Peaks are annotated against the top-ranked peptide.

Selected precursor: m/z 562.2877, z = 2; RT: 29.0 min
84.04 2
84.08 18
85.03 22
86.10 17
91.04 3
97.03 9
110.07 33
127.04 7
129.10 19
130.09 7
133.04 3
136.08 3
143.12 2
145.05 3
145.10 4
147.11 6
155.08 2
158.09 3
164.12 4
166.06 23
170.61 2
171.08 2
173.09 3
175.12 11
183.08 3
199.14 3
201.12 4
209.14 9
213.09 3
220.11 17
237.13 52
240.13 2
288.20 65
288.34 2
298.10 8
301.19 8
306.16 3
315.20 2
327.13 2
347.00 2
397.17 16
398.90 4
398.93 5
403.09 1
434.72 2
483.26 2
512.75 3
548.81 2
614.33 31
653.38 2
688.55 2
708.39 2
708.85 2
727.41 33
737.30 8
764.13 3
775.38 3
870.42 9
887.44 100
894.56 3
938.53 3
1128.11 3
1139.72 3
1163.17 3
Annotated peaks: {"y1 +R": 175.12, "y2 +L": 288.20, "y6": 614.33, "y7 +L": 727.41, "y8 +C[Carbamidomethyl]": 887.44, "y9²⁺ +H": 512.75, "b2 +VH": 237.13, "b3 +C[Carbamidomethyl]": 397.17, "y1-NH3": 158.09, "y4-NH3": 483.26, "y8-NH3": 870.42, "a2": 209.14, "internal-GP": 155.08, "internal-PD": 213.09, "internal-HC[Carbamidomethyl]": 298.10, "internal-GGPD": 327.13, "immonium L/I": 86.10, "immonium H": 110.07, "immonium C(cam)": 133.04}
Interpretation: VHC[Carbamidomethyl]LGGPDLR
Confidence: high, 99%
Modified residues: carbamidomethylation on C3
Calculated mass: 1122.5604 Da
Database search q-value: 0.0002
Protein: H(+)-transporting two-sector ATPase (A0A3Q0KP48)

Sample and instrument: Material from Schistosoma mansoni was analysed. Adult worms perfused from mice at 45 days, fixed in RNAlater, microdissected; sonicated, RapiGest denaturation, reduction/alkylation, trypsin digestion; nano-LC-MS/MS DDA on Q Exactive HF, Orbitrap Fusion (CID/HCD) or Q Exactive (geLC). Enzyme: trypsin.